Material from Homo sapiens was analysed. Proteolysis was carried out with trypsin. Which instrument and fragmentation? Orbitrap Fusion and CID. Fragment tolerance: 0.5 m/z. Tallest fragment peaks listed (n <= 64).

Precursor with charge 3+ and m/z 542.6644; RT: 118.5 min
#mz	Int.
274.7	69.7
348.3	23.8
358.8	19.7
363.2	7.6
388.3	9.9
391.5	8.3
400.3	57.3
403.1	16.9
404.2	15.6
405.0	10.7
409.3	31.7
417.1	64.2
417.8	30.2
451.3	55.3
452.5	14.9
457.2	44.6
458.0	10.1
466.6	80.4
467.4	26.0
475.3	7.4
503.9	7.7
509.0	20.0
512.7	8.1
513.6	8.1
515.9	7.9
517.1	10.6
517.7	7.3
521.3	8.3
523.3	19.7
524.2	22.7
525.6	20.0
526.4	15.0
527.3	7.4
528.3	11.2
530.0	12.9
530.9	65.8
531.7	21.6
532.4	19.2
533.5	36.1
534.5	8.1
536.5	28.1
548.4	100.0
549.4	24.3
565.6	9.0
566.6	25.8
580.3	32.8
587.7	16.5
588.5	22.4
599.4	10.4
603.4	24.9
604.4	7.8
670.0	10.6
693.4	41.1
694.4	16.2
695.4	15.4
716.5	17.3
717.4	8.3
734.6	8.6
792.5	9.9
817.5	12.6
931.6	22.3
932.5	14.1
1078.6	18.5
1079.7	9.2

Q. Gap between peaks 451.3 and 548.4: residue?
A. Here the gap is 97.1, a match for proline (P) with its residue mass of 97.1.

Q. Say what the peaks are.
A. 451.3 y1, 548.4 y2, 274.7 y2 2+, 348.3 y3 2+, 512.7 y6 2+, 475.3 b2, 603.4 b3, 716.5 b4, 358.8 b4 2+, 817.5 b5, 409.3 b5 2+, 931.6 b6, 466.6 b6 2+, 1078.6 b7, 588.5 b8 2+, 400.3 b5-H2O 2+, 530.9 b7-H2O 2+, 457.2 b6-H2O 2+ or b2-H2O, 452.5 y1 isotope, 549.4 y2 isotope, 604.4 b3 isotope, 717.4 b4 isotope, 932.5 b6 isotope, 1079.7 b7 isotope

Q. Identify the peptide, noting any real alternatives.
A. (+304.21)-VAQLTNFPK(+304.21), probability 99%